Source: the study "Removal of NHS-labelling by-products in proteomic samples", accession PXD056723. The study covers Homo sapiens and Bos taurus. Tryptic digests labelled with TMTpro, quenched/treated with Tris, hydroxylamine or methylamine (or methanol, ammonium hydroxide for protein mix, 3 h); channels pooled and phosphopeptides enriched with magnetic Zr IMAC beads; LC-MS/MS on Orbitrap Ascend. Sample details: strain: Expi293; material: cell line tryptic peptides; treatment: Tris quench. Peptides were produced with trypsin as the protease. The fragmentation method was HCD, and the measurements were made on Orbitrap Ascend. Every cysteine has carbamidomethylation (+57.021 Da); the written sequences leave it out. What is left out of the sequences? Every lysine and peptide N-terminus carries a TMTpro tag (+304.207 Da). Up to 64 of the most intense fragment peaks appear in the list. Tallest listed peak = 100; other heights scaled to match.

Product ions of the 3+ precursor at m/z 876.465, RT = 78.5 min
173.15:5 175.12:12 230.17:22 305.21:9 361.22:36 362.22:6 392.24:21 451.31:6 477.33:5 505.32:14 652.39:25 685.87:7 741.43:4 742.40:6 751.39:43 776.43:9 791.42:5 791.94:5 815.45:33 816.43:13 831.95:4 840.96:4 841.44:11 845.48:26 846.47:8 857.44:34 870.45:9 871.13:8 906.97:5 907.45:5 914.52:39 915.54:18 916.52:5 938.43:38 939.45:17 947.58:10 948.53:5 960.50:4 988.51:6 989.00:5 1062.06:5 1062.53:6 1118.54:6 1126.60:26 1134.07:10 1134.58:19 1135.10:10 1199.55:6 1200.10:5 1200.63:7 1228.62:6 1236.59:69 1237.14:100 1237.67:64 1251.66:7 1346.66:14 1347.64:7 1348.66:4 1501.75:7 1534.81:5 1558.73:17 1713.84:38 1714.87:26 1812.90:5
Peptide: SIFYVPDMKPSMFDVSR
Estimated probability: 0.99
Modified residues: only the fixed ones | Cleavages seen: 10 of 16 | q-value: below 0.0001 | Protein match: Heat shock protein 75 kDa, mitochondrial (TRAP1, Q12931) | Location: 341-357
Fragment matches: y1 = 175.12; intact tag = 305.21; y3 = 361.22; b1 = 392.24; a2 = 477.33; b2 = 505.32; b3 = 652.39; y9(2+) = 685.87; y10-H2O(2+) = 742.40; y10(2+) = 751.39; int(PDMK) = 776.43; b4 = 815.45; b9(2+) = 845.48; y12(2+) = 857.44; precursor-H2O(3+) = 870.45; y13(2+) = 906.97; b5 = 914.52; y8 = 938.43; int(PDMKPS) = 960.50; y14(2+) = 988.51; y16(2+) = 1118.54; b7 = 1126.60; b14(2+) = 1134.07; b14(2+) isotope = 1134.58; y10 = 1501.75; y12 = 1713.84; y13 = 1812.90